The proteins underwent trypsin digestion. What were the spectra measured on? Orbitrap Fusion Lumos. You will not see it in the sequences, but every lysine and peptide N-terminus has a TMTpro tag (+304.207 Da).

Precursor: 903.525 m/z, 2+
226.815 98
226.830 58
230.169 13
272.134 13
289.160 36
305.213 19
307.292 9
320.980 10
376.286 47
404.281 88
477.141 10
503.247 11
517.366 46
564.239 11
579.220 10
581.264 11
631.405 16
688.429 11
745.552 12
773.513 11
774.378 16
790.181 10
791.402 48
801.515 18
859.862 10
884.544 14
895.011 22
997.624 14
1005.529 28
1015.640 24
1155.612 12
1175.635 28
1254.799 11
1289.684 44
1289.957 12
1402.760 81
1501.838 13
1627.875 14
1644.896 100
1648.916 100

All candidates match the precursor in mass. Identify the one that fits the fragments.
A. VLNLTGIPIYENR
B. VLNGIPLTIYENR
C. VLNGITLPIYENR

Pick C, VLNGITLPIYENR. b and y ions matched to peaks: 10 for A, 11 for B and 13 for C.

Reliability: 0.99
Peak labels: y2-NH3 272.134; y2 289.160; cleaved tag 305.213; a1 376.286; b1 404.281; int(PIYE) 503.247; b2 517.366; y4-NH3 564.239; y4 581.264; b3 631.405; b4 688.429; a5 773.513; y6-NH3 774.378; y6 791.402; b5 801.515; b6-H2O 884.544; parent-NH3²⁺ 895.011; b7-H2O 997.624; y8 1005.529; b7 1015.640; y10 1175.635; y11 1289.684; y12 1402.760